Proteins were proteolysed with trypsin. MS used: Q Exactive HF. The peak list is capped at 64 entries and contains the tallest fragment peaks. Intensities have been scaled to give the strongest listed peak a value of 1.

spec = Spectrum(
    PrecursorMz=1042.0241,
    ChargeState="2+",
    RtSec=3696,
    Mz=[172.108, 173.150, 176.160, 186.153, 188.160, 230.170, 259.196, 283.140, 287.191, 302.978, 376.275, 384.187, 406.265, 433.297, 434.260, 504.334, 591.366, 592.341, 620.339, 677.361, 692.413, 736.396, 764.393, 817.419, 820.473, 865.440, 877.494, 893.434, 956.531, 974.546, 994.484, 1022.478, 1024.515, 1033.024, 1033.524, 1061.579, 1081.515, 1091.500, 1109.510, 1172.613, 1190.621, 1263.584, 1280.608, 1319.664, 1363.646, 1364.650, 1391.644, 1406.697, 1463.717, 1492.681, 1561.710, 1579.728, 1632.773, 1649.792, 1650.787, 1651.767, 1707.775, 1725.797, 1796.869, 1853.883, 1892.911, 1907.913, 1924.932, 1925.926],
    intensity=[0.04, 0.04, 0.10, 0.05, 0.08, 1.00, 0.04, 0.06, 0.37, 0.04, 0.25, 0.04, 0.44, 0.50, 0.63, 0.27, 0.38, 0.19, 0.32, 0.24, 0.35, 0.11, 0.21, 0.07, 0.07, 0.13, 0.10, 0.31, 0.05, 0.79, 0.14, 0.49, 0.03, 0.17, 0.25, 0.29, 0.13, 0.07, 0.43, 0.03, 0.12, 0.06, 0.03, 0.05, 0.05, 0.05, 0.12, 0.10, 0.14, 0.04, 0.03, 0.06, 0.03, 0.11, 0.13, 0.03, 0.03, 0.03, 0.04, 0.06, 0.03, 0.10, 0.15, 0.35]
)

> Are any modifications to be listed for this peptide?
Yes, modified as follows: a TMT 6/10/11-plex tag on the N-terminus and a TMT 6/10/11-plex tag on K16.

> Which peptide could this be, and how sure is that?
(tmt)-GFWGSEESPGQTSAGK(tmt)
Probability: 99%

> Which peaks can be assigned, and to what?
cleaved tag at 230.170, y8 at 974.546, b2 at 434.260, y2 at 433.297, b7 at 1022.478, a2 at 406.265, b8 at 1109.510, y4 at 591.366, b1 at 287.191, y5 at 692.413, b3 at 620.339, b6 at 893.434, y9 at 1061.579, y3 at 504.334, y1 at 376.275, precursor-NH3²⁺ at 1033.524, b4 at 677.361, b5 at 764.393, a3 at 592.341, precursor-H2O²⁺ at 1033.024, a7 at 994.484, y13 at 1463.717, a8 at 1081.515, y14 13C at 1650.787, a6 at 865.440, y10 at 1190.621, b11 at 1391.644, y14 at 1649.792, a5 at 736.396, y12 at 1406.697, y7 at 877.494, y6 at 820.473, b8-H2O at 1091.500, b10 at 1263.584, int PGQ at 283.140, b13 at 1579.728, a11 13C at 1364.650, y11 at 1319.664, a11 at 1363.646, y8-H2O at 956.531, y15 at 1796.869, b12 at 1492.681, a1 at 259.196, int PGQT at 384.187, b15 at 1707.775, b13-H2O at 1561.710, y10-H2O at 1172.613, y14 13C2 at 1651.767

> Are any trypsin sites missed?
Zero.

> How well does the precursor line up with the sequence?
The m/z should be 1042.0285 in theory, so the error is -4.2 ppm.